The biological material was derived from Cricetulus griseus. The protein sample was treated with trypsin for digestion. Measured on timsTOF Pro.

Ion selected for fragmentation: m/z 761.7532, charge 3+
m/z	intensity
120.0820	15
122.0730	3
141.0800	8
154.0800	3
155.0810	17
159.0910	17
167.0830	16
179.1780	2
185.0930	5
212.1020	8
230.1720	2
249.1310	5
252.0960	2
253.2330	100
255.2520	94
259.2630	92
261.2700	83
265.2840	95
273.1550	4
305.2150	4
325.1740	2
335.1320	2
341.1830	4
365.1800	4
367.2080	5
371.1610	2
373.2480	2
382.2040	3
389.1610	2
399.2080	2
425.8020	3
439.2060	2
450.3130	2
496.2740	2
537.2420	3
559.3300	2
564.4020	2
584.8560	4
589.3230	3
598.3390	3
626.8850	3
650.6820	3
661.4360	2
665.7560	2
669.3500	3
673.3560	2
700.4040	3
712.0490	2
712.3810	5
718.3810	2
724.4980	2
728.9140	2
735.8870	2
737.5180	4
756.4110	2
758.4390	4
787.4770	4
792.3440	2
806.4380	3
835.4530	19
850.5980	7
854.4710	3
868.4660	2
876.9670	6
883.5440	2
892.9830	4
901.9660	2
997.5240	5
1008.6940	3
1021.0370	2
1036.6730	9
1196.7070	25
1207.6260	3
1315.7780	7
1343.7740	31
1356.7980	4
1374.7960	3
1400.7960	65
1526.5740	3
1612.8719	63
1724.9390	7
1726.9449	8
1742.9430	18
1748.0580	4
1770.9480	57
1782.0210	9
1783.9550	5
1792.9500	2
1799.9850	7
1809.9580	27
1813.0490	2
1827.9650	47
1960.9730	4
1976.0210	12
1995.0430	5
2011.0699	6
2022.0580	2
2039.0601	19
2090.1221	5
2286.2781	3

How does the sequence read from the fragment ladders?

Precursor neutral mass is 2282.238 Da (m/z 761.7532, charge state 3+).

For the b series, read from the N-terminus and start from a proton (1.007):
b1 737.5180: +736.5107 = K(+304.21) with the terminal +304.21
b2 850.5980: +113.0800 = L/I
b3 1036.6730: +186.0750 = W
b4 1196.7070: +160.0340 = C(+57.02)
b5 1343.7740: +147.0670 = F
b6 1400.7960: +57.0220 = G
b8 1612.8719: +212.0759 = a mass that would fit D + P
b10 1770.9480: +158.0761 = a mass that would fit A + S, or G + T
b11 1827.9650: +57.0170 = G
b13 2039.0601: +211.0951 = a mass that would fit N + P
Last b ion to whole peptide (MH+, less water): 226.17 = a mass that would fit L/I + L/I

Together the steps give [TMTpro]-K[TMTpro]LWC[Carbamidomethyl]FG(212.0759 Da)(158.0761 Da)G(211.0951 Da)(226.17 Da), with each open stretch written as its mass. I and L are not distinguished.

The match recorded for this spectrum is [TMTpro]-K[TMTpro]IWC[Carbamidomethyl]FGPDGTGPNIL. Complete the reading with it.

212.0759 Da is PD, whose residues add up to 212.080.
158.0761 Da is GT, whose residues add up to 158.069.
211.0951 Da is PN, whose residues add up to 211.096.
226.17 Da is IL, whose residues add up to 226.168.
Total: 2282.238 Da calculated, 2282.238 Da from the precursor.

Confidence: very high, 99%
Ion assignments: 120.0820 = immonium F; 159.0910 = immonium W; 305.2150 = tag ion; 382.2040 = internal-GPNI; 425.8020 = b2++; 496.2740 = y5-NH3+; 737.5180 = b1+; 835.4530 = b9++; 850.5980 = b2+; 876.9670 = b10-H2O++; 1036.6730 = b3+; 1196.7070 = b4+; 1315.7780 = a5+; 1343.7740 = b5+; 1400.7960 = b6+; 1612.8719 = b8+; 1742.9430 = a10+; 1770.9480 = b10+; 1809.9580 = b11-H2O+; 1827.9650 = b11+; 2011.0699 = a13+; 2039.0601 = b13+